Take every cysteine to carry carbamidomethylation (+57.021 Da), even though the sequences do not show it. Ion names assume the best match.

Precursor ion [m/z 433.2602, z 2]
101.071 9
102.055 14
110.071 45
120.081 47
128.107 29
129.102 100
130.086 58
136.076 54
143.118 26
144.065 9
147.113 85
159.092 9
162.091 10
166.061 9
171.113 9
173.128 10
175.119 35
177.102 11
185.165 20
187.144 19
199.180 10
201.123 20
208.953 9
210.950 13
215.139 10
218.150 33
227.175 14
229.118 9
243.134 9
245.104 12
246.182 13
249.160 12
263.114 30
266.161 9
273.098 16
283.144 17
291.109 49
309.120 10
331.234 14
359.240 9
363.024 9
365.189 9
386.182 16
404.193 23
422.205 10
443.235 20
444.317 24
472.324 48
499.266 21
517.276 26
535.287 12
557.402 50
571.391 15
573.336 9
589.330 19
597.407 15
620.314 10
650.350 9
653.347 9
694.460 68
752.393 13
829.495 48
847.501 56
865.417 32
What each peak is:
129.102,y1-H2O
147.113,y1
694.460,y6
130.086,y1-NH3
557.402,y5
291.109,b2-H2O
110.071,immonium H
218.150,y2
517.276,b4-H2O
444.317,y4
404.193,b3-H2O
201.123,y2-NH3
102.055,immonium E
331.234,y3
535.287,b4
422.205,b3
309.120,b2
144.065,a1
Top candidate: (+42.01)-EHILLAK
How sure: highly likely
Modified residues: acetylation on the N-terminus; Theoretical neutral mass: 864.5069 Da; Matched intensity: 43%; Bonds covered: 6 of 6; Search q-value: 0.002; Measured neutral mass: 864.506 Da

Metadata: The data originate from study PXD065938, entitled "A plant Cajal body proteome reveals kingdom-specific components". Origin (species): Nicotiana benthamiana. Experimental condition: material: leaf nuclear fractions and isolated Cajal bodies; extract: fluorescence-activated sorted nuclei and particles, crosslink reversed; method: label-free, Orbitrap Exploris 480, top20 HCD; pooled peak list. Digestion was done with trypsin. Multiply charged fragments may be listed at their singly charged m/z, since the data were charge-deconvoluted.